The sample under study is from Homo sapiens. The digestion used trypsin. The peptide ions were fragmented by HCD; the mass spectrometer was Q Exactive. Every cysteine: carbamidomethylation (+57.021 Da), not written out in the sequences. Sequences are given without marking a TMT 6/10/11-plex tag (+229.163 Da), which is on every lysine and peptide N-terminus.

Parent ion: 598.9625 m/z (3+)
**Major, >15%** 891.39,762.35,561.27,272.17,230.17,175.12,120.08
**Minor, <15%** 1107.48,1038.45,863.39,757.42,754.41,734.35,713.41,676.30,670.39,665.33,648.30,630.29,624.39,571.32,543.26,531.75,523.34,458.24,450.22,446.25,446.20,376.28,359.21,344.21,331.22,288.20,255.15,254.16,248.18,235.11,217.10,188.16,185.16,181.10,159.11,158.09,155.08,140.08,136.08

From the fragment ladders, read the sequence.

For the precursor at m/z 598.9625 in charge state 3+, the neutral mass is 1793.866 Da.

y ions read from the C-terminal end; the starting point is water plus a proton (19.018):
y1 175.12: +156.10 = R
y2 272.17: +97.05 = P
y? 458.24: +186.07 = perhaps W, or A + D, or E + G (order unknown)
y? 571.32: +113.08 = L/I
y? 670.39: +99.07 = V
y? 757.42: +87.03 = S
Going from the last y ion to the whole peptide (MH+): 1037.45 = an unresolved gap

b ions, from the N-terminus, starting at a proton (1.007):
b1 359.21: +358.20 = E with the terminal +229.16
b2 446.25: +87.04 = S
b3 561.27: +115.02 = D
b4 648.30: +87.03 = S
b5 762.35: +114.05 = N
b6 891.39: +129.04 = E
b7 1038.45: +147.06 = F

Reading, N- to C-terminus: ESDSNEFSVL(186.07 Da)PR (unresolved stretches are given as masses). Any L could be I.

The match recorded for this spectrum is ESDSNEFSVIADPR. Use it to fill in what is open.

- AD: calculated 186.064, observed 186.07
Whole peptide: calculated 1793.863 Da, measured 1793.866.

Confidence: 0.99
Assigned peaks:
Imm-F: 120.08
y1-NH3: 158.09
y1: 175.12
int(FS-H2O): 217.10
intact tag: 230.17
int(FS): 235.11
y2-H2O: 254.16
y2-NH3: 255.15
y2: 272.17
a1: 331.22
b1: 359.21
b2: 446.25
y4: 458.24
b3-H2O: 543.26
b3: 561.27
y5: 571.32
b4-H2O: 630.29
b4: 648.30
y6: 670.39
a5: 734.35
y7: 757.42
b5: 762.35
a6: 863.39
b6: 891.39
b7: 1038.45
b8-H2O: 1107.48